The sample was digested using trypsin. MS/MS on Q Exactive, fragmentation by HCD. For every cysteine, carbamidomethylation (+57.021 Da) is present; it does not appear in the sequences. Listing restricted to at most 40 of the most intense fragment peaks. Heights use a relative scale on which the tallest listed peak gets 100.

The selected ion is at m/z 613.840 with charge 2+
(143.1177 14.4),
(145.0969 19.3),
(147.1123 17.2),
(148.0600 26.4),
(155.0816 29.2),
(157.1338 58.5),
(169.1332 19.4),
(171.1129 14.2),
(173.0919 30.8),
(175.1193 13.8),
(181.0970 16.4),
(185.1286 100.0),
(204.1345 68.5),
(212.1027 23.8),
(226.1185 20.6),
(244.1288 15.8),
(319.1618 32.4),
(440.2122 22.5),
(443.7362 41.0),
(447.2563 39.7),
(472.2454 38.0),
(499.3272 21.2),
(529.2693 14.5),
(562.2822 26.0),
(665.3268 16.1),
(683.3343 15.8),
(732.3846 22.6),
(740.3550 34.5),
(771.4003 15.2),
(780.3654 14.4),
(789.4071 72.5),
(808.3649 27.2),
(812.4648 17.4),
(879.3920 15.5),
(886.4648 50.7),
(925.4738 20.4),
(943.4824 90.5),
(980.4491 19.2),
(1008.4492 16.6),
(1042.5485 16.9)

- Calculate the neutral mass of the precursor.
  Neutral mass = 2 × (m/z − 1.00728) = 1225.665 Da.

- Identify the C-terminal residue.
  K (lysine).

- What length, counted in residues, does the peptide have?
  The peptide is 13 residues long.

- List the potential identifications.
  LAVGPGGLDKDGK (near certain, 99%)

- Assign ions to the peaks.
  b2 (185.1286), y10 (943.4824), y8 (789.4071), y2 (204.1345), a2 (157.1338), y9 (886.4648), y9(2+) (443.7362), y4 (447.2563), y10(2+) (472.2454), y3 (319.1618), internal GP (155.0816), y5 (562.2822), internal GPG (212.1027), y7 (732.3846), internal PGGLD (440.2122), y10-H2O (925.4738), y1 (147.1123), y11 (1042.5485), internal DK (244.1288), y8-H2O (771.4003), internal AV-CO (143.1177), internal AV (171.1129)

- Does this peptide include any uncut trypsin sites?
  Cleavage was missed after K10, for a total of 1.

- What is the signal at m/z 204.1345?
  The annotation at m/z 204.1345 is y2, which stands for the last 2 residues (GK), charge 1+.

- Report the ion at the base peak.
  m/z 185.1286, ion b2, the first 2 residues (LA), charge 1+.

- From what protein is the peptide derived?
  10 kDa heat shock protein, mitochondrial (MMYC01_200916, A0A175WF15), residues 64 to 76.